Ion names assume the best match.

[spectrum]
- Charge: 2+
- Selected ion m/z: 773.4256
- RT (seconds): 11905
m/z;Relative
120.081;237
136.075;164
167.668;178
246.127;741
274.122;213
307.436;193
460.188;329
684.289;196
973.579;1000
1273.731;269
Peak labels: [(973.579, "y8"), (274.122, "b2"), (460.188, "b4"), (246.127, "a2"), (120.081, "imm. F")]
Proposed sequence: C(cam)IADIPIVTFIQR [0.90]
Backbone bonds with an ion: 3 of 12; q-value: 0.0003

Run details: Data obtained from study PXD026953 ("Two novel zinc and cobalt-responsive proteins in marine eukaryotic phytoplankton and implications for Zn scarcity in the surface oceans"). Sample conditions: organism: Thalassiosira pseudonana; strain: CCMP1335; material: whole cells; treatment: zinc added (no cobalt); time: log phase; medium: EDTA-buffered trace metal seawater medium. Proteins were proteolysed with trypsin. The instrument was Q Exactive.